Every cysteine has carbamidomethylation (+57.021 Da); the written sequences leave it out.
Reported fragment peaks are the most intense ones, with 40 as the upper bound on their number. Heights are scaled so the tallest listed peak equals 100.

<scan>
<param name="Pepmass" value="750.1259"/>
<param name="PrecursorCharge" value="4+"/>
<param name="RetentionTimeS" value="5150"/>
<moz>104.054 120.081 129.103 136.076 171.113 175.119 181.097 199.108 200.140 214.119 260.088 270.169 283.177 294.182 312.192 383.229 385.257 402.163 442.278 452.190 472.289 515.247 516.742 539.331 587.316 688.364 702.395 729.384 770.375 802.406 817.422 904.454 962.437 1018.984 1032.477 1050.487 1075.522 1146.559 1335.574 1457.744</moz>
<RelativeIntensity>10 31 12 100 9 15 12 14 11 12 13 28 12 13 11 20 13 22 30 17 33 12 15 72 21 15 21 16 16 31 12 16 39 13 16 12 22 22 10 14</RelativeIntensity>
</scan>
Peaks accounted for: imm. Y 136.076, y8 962.437, y4 472.289, y7 802.406, y10 1146.559, y9 1075.522, y5 587.316, int PTIA 383.229, b4 452.190, b14++ 770.375, b10-H2O 1032.477, y1 175.119, y6 688.364, b10-H2O++ 516.742, int PT 199.108, y13 1457.744, y3 385.257, int PLT-H2O 294.182, b10 1050.487, int PT-H2O 181.097, int VN 214.119, int PLT 312.192, int PT-CO 171.113
Match: ADHQPLTEASYVNLPTIALCNTDSPLR at M+1
How sure: 90%
Monoisotopic mass: 2995.4709 Da; Intensity explained: 59%
Apparently also in the isolation window: SGDAAIVDMVPGKPMCVESFSDYPPLGR [z=4] - b3 260.088, b5 402.163, y4 442.278, b6 515.247, y5 539.331, y6 702.395, y7 817.422, y8 904.454

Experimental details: Sample species: Homo sapiens. Conditions of this sample: material: bladder tissue; method: LC-MS/MS, Q Exactive HF. The peptides come from proteins digested with trypsin. Fragmentation technique: HCD.